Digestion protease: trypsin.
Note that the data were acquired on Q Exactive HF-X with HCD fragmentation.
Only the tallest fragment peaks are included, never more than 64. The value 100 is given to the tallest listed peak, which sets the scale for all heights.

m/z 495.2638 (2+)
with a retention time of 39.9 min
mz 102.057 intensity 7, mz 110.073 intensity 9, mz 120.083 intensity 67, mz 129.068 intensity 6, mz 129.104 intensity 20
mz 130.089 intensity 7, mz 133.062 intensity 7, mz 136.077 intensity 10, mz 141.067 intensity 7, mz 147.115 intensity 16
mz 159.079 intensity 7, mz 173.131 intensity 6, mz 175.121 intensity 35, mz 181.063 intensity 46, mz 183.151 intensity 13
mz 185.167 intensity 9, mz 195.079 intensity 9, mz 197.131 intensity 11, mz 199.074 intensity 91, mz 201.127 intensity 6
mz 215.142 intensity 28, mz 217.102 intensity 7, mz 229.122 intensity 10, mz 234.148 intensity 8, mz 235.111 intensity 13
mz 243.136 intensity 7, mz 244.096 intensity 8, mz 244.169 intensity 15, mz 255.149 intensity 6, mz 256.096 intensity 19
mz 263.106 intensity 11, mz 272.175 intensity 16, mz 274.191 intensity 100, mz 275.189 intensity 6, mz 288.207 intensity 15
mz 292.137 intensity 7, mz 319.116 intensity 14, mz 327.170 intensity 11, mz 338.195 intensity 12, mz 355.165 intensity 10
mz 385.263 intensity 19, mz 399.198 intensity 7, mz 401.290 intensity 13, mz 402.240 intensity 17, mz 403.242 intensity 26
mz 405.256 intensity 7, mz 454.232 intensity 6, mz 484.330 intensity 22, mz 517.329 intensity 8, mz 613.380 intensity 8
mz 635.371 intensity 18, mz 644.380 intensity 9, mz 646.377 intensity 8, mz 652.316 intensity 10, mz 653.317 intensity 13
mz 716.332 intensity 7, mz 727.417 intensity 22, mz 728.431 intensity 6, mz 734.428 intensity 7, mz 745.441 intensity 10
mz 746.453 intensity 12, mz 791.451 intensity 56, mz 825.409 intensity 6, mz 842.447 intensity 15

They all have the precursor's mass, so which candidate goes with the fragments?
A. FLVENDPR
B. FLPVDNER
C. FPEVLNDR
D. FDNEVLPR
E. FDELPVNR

Answer: D, FDNEVLPR.

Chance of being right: 99%
Fragment assignments: 175.121 = y1, 272.175 = y2, 385.263 = y3, 484.330 = y4, 613.380 = y5, 727.417 = y6, 842.447 = y7, 263.106 = b2, 255.149 = y2-NH3, 235.111 = a2, 102.057 = E immonium, 120.083 = F immonium